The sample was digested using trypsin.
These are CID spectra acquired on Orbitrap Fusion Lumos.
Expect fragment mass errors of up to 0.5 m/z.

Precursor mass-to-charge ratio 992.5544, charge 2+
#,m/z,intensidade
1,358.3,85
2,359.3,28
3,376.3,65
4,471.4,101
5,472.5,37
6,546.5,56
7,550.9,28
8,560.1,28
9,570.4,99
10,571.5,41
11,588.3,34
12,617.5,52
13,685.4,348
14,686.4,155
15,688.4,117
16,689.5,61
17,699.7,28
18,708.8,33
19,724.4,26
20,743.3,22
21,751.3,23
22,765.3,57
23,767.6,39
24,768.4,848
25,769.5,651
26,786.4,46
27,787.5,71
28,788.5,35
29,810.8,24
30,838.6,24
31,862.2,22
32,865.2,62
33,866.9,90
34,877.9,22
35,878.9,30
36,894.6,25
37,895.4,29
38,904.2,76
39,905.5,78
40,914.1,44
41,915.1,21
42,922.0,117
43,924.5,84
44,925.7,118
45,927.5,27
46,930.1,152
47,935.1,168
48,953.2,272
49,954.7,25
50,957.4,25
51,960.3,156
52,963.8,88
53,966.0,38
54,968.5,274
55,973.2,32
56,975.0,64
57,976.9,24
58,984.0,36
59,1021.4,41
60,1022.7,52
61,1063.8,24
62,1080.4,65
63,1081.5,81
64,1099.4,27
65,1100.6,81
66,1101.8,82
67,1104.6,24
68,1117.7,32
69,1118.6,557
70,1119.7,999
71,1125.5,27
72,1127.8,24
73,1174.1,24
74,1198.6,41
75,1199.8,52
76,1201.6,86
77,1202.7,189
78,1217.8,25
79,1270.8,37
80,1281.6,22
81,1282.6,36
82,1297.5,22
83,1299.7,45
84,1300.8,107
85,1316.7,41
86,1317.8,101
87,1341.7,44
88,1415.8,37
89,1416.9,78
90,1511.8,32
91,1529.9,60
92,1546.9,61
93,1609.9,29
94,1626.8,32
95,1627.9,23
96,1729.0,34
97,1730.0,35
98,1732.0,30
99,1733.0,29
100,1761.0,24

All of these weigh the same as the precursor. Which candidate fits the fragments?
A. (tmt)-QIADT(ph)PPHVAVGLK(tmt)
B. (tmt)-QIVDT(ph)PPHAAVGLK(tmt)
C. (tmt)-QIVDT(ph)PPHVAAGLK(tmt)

Option C. Tally of matched b and y ions: 7 for A, 15 for B and 17 for C.

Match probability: 99%
What each peak is:
358.3: b1
376.3: y1
471.4: b2 or y2-H2O
546.5: y3
570.4: b3
571.5: b3 isotope
617.5: y4
685.4: b4
686.4: b4 isotope
688.4: y5
689.5: y5 isotope
768.4: b5-H3PO4
787.5: y6
788.5: y6 isotope
924.5: y7
1099.4: b8-H3PO4
1100.6: y9-H2O
1101.8: y9-NH3
1118.6: y9
1198.6: b9-H3PO4
1201.6: y10-H3PO4
1282.6: y10-NH3
1299.7: y10
1316.7: y11-H3PO4
1415.8: y12-H3PO4
1609.9: y13-NH3
1626.8: y13
1627.9: y13 isotope